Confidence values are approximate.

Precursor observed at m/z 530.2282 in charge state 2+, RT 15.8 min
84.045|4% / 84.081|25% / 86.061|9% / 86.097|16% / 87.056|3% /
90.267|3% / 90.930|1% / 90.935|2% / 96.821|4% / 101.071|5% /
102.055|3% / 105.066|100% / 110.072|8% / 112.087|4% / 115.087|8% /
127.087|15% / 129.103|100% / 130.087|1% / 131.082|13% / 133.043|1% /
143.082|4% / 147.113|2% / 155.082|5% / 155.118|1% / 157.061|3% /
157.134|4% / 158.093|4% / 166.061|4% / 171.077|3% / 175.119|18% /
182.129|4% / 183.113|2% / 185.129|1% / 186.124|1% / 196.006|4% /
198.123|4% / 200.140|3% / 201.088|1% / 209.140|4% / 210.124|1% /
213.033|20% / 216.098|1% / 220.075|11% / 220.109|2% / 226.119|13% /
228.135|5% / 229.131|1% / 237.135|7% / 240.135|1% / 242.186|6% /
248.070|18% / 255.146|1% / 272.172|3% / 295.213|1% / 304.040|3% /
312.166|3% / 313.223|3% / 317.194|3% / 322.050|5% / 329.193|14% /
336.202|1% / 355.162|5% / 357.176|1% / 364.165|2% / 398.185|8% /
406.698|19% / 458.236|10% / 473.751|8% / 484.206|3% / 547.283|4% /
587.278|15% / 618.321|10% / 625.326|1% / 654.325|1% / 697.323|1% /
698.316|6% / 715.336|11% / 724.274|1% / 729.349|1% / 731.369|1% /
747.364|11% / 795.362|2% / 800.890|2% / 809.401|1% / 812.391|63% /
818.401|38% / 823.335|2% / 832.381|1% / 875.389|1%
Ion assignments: y1+ +R 175.119, y2+ +P 272.172, y3+ +G 329.193, y4+ +E 458.236, y5+ +E 587.278, y6+ +Q 715.336, y7+ +P 812.391, y7++ 406.698, b2+ +SC(cam) 248.070, y1-NH3+ 158.093, y2-NH3+ 255.146, y3-NH3+ 312.166, y6-H2O+ 697.323, y6-NH3+ 698.316, y7-NH3+ 795.362, y7-NH3++ 398.185, a2+ 220.075, int. PQE 355.162, int. PQEE 484.206, imm E-H2O 84.045, imm Q 101.071, imm E 102.055, imm R-NH3 112.087, imm C(cam) 133.043
ID: SC(cam)PQEEGPR (99%)
Modified residues: carbamidomethylation on C2
Elemental formula: C41H66N14O17S
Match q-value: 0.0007
Protein match: Smoothelin (SMTN, P53814)
Taxon: Homo sapiens
Neutral mass: 1058.442 Da
Further peaks fit a co-eluting peptide: LKAEATEAAR (2+), giving b2+ 242.186, b3+ 313.223, y3+ 317.194, y5+ 547.283, y6+ 618.321, y7+ 747.364, y8+ 818.401

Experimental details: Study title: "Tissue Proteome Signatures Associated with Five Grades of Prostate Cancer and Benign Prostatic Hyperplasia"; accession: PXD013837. Sample: Homo sapiens. Recorded for this sample: material: prostate tissue; clinical group: benign prostatic hyperplasia. Digestion was done with trypsin. Instrument and fragmentation method: Q Exactive, HCD.